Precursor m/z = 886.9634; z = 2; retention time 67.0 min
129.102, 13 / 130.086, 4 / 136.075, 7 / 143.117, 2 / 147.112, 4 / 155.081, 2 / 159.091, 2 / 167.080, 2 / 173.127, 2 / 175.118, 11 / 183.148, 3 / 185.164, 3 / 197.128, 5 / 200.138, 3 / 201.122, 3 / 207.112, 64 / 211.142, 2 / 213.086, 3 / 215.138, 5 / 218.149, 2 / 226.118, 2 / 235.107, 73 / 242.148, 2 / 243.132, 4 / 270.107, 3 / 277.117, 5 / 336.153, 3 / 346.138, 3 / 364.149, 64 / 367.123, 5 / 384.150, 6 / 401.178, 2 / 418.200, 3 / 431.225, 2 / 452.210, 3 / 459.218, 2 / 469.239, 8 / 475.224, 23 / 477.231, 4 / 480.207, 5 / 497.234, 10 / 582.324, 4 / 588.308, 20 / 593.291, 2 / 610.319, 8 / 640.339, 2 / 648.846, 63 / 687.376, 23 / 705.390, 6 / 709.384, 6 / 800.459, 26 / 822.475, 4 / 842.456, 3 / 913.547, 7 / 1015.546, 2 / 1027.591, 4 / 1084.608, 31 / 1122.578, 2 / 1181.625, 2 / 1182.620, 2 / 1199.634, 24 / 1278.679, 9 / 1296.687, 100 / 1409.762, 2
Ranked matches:
1) SFELPDGNIIVIGNER, probability 99%
PTMs: none
Chemical formula: C78H125N21O26
Theoretical neutral mass: 1771.9105 Da
Error: +1.0 ppm
Share of listed intensity explained: 86%
Measured neutral mass: 1771.912 Da
Order not shown by the fragments: S1-F2, N14-E15
Annotation: 175.118 y1 | 183.148 internal LP-CO | 207.112 a2 | 211.142 internal LP | 213.086 internal PD | 215.138 internal EL-CO | 235.107 b2 | 243.132 internal EL | 270.107 internal PDG | 277.117 internal FE | 336.153 a3 | 346.138 b3-H2O | 364.149 b3 | 384.150 internal PDGN | 401.178 y3-NH3 | 418.200 y3 | 459.218 b4-H2O | 475.224 y4 | 477.231 b4 | 497.234 internal PDGNI | 588.308 y5 | 610.319 internal PDGNII | 640.339 y12-NH3²⁺ | 648.846 y12²⁺ | 687.376 y6 | 705.390 y13²⁺ | 800.459 y7 | 913.547 y8 | 1027.591 y9 | 1084.608 y10 | 1181.625 y11-H2O | 1182.620 y11-H2O iso1 | 1199.634 y11 | 1278.679 y12-H2O | 1296.687 y12 | 1409.762 y13

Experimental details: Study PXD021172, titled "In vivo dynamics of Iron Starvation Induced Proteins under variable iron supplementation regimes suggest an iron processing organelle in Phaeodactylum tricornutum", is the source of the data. The analysed material came from Phaeodactylum tricornutum. Sample details: material: cells. Digestion of the proteins employed trypsin. Data were collected on Q Exactive Plus.